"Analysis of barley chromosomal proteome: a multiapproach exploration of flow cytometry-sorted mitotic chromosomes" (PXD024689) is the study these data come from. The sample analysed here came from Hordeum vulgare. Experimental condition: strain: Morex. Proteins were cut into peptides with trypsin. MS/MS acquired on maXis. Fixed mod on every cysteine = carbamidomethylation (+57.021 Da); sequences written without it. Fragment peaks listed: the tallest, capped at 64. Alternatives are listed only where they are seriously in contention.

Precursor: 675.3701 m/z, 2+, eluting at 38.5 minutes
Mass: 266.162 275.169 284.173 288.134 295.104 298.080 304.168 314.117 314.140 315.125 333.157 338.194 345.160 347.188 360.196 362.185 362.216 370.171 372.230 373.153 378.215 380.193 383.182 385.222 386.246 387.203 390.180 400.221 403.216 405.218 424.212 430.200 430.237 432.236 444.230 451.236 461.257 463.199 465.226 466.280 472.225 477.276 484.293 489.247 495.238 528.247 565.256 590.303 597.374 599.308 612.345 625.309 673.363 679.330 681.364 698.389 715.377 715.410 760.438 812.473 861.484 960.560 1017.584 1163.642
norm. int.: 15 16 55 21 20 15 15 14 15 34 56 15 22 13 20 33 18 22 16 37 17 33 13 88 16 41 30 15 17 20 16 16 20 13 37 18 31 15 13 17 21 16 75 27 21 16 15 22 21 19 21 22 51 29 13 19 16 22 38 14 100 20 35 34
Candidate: GQFGVTYLVTHK
P(correct): 0.99
Alternatives: none
Modified residues: none
Elemental formula: C63H96N16O17
Error: +8.7 ppm
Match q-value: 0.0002
Residues the ladder does not order: G1-F3, H11-K12
Peak labels: {"y7": 861.484, "y3": 385.222, "y4": 484.293, "b3": 333.157, "y2": 284.173, "y6": 760.438, "b4-17": 373.153, "y9": 1017.584, "a4": 362.185, "a5": 461.257, "b4": 390.180, "b5": 489.247, "b6": 590.303, "y5": 597.374, "b5-17": 472.225, "int FGVT": 405.218, "y8": 960.560, "y4-18": 466.280, "int VTYL": 477.276, "int FGV": 304.168, "y2-18": 266.162}